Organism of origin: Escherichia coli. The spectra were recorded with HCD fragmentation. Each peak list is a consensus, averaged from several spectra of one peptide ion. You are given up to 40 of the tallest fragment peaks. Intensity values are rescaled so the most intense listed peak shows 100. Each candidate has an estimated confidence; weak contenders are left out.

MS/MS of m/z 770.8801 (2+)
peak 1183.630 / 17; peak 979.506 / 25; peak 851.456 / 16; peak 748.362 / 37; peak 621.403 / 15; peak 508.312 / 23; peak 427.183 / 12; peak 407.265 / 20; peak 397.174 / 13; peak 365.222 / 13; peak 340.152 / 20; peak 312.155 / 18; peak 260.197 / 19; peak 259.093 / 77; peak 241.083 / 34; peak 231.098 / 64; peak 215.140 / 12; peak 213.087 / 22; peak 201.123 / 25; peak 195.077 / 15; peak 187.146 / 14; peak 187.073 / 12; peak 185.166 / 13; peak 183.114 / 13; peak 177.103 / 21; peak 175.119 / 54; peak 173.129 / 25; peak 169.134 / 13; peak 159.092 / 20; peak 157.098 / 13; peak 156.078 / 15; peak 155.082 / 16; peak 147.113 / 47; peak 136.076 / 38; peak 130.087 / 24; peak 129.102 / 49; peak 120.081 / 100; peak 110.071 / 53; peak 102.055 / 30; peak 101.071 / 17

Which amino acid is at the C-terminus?
That is lysine (K).

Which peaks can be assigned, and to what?
147.113 (y1 +K); 260.197 (y2 +L); 407.265 (y3 +F); 508.312 (y4 +T); 621.403 (y5 +L); 851.456 (y7 +N(+0.98)D); 979.506 (y9 +GA); 259.093 (b2 +EE); 129.102 (y1-H2O); 130.087 (y1-NH3); 241.083 (b2-H2O); 340.152 (b3-H2O); 397.174 (b4-H2O); 102.055 (a1); 231.098 (a2); 157.098 (internal VG); 187.073 (internal AN(+0.98)); 187.146 (internal LT-CO); 215.140 (internal LT); 120.081 (immonium F)

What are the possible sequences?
{"EEVGFGAN(+0.98)DLTFLK": "99%"}

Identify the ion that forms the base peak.
Assignment for m/z 120.081: immonium F, i.e. the immonium ion of phenylalanine.

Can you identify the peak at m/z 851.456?
Assignment for m/z 851.456: y7, i.e. the last 7 residues (NDLTFLK), charge 1+.

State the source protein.
ADP compounds hydrolase NudE (nudE, P45799), residues 98 to 111.

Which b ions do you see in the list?
b2.